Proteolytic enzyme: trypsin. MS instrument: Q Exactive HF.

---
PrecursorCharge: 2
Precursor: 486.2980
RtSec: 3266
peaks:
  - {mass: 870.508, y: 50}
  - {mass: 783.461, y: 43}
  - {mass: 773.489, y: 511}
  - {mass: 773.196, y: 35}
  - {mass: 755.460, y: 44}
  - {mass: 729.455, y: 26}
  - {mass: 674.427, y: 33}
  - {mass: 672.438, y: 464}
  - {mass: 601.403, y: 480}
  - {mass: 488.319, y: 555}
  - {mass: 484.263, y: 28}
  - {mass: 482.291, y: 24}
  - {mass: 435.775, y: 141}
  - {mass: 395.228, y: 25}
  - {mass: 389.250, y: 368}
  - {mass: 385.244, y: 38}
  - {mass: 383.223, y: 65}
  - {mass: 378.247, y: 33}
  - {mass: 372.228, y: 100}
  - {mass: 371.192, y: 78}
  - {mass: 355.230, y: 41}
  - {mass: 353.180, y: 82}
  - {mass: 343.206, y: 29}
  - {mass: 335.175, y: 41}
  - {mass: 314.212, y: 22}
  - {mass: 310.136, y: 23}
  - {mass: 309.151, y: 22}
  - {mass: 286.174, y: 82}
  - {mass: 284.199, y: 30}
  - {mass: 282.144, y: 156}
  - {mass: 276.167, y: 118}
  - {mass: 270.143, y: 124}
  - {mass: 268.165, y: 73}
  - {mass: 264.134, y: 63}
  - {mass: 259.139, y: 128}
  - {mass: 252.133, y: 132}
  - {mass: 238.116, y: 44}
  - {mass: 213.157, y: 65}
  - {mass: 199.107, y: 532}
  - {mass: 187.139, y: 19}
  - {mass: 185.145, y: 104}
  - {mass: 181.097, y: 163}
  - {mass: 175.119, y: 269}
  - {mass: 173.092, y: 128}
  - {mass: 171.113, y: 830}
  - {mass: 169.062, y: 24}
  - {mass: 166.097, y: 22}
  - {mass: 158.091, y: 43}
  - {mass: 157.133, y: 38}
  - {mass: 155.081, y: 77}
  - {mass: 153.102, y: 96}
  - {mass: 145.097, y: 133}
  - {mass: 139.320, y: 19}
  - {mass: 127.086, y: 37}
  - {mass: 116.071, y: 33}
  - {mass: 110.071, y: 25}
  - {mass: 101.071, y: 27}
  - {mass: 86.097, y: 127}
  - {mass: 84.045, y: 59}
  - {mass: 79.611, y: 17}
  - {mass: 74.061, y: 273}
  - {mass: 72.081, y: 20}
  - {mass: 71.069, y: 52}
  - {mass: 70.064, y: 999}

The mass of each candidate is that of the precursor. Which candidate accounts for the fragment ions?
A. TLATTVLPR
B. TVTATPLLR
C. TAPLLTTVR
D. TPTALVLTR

TPTALVLTR, option D.

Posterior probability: 99%
Peaks accounted for:
70.064 → imm. P
71.069 → imm. P 13C
72.081 → imm. V
74.061 → a1
86.097 → imm. L/I
145.097 → TA-CO internal
155.081 → TA-H2O internal
158.091 → y1-NH3
171.113 → a2
173.092 → TA internal
175.119 → y1
181.097 → b2-H2O
199.107 → b2
252.133 → PTA-H2O internal
259.139 → y2-NH3
268.165 → TAL-H2O internal
270.143 → PTA internal
276.167 → y2
282.144 → b3-H2O
284.199 → ALV internal
286.174 → TAL internal
353.180 → b4-H2O
371.192 → b4
372.228 → y3-NH3
385.244 → TALV internal
389.250 → y3
435.775 → y8++
488.319 → y4
601.403 → y5
672.438 → y6
773.489 → y7